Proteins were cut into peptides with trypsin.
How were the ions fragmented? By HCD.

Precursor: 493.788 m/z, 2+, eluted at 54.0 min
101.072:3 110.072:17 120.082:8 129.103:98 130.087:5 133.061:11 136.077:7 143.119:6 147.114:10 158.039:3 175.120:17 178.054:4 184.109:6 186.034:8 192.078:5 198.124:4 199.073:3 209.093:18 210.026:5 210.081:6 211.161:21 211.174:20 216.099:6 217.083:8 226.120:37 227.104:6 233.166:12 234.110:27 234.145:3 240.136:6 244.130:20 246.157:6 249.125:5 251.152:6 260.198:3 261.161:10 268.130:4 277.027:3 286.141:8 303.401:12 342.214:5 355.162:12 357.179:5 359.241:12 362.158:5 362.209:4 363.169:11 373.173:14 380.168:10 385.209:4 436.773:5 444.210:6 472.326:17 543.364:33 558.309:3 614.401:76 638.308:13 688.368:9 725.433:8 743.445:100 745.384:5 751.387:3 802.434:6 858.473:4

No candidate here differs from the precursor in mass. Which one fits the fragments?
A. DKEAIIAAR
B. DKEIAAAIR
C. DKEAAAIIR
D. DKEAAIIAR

Chosen: D (DKEAAIIAR). Totals of matched b and y ions: 8 for A, 6 for B, 8 for C and 10 for D.

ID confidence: secure, 99%
Ions assigned: 743.445: y7, 614.401: y6, 226.120: b2-18, 543.364: y5, 244.130: b2, 175.120: y1, 472.326: y4, 373.173: b3, 355.162: b3-18, 359.241: y3, 725.433: y7-18, 444.210: b4, 246.157: y2, 227.104: b2-17, 342.214: y3-17, 249.125: b5-18^2, 385.209: internal EAAI, 362.209: b7-18^2